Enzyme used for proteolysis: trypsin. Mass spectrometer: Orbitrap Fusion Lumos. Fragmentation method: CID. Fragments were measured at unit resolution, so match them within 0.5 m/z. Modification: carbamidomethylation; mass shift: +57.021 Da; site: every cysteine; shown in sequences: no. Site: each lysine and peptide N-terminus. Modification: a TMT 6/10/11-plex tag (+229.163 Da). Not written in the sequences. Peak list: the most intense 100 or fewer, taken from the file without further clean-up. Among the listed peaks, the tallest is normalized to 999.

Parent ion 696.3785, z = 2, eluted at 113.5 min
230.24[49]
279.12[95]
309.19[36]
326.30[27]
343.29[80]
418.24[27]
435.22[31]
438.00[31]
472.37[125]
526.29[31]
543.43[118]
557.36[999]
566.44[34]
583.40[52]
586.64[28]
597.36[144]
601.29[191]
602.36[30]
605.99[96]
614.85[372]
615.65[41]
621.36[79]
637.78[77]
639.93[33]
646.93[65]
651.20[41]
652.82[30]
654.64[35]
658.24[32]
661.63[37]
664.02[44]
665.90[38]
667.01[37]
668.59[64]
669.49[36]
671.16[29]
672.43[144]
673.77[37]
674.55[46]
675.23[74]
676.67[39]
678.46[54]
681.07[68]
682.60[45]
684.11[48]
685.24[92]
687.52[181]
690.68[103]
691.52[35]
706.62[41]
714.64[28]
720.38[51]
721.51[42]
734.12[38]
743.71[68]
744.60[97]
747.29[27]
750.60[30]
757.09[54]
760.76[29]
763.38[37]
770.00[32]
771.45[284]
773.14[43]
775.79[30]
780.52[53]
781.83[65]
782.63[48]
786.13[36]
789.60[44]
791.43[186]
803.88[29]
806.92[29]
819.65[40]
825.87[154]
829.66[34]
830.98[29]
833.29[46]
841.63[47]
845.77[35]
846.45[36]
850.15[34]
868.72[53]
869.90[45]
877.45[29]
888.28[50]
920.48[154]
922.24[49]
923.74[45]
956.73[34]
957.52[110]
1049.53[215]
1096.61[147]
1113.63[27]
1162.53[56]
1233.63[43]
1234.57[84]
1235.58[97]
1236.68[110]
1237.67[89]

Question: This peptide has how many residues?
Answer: Number of residues: 9.

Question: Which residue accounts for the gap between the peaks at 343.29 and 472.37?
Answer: Gap 129.08: glutamate (E), residue mass 129.04.

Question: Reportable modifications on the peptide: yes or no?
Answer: The answer is no.

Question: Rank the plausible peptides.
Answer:
1. LEEAVWRPY	confident, 99%

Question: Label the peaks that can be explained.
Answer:
279.12	y2
343.29	b1
418.24	y3-NH3
435.22	y3
472.37	b2
557.36	b7 2+
583.40	b3-H2O
601.29	b3
602.36	b3 isotope
605.99	b8 2+
621.36	y4
672.43	b4
687.52	parent-H2O 2+
720.38	y5
771.45	b5
791.43	y6
920.48	y7
957.52	b6
1049.53	y8
1096.61	b7-NH3
1113.63	b7

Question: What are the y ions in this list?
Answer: y2, y3, y4, y5, y6, y7 and y8.

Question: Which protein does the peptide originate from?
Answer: Runt-related transcription factor 1 (RUNX1, Q01196), residues 445 to 453.

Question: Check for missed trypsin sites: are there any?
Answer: There are none.

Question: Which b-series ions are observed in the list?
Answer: b1, b2, b3, b4, b5, b6, b7 and b8.